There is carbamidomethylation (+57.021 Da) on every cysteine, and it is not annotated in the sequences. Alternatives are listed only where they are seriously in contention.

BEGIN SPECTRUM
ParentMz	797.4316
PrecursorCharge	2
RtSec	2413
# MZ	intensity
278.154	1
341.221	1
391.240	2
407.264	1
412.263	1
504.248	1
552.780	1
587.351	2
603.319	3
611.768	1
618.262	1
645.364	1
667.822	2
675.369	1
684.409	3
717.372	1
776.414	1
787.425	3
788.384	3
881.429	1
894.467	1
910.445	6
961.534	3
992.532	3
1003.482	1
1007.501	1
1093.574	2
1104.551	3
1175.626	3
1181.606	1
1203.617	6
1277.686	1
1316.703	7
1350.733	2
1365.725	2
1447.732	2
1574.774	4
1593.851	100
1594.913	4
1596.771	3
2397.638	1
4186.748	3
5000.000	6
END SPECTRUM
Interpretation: YAATRPSYPPVLMK 90%
PTMs: none
Error: +6.4 ppm
Matched intensity: 69%
Measured neutral mass: 1592.849 Da
Fragment matches: 278.154 -> y2 | 391.240 -> y3 | 504.248 -> b9²⁺ | 552.780 -> b10²⁺ | 587.351 -> y5 | 684.409 -> y6 | 910.445 -> b8 | 1007.501 -> b9 | 1104.551 -> b10 | 1175.626 -> a11 | 1203.617 -> b11 | 1316.703 -> b12 | 1447.732 -> b13 | 1593.851 -> prec

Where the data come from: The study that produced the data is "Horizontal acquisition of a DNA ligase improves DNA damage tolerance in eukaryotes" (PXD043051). The sample originates from Adineta vaga. Experimental condition: material: whole animal soluble protein extract. Digestion protease: trypsin. Note that the instrument was timsTOF Pro.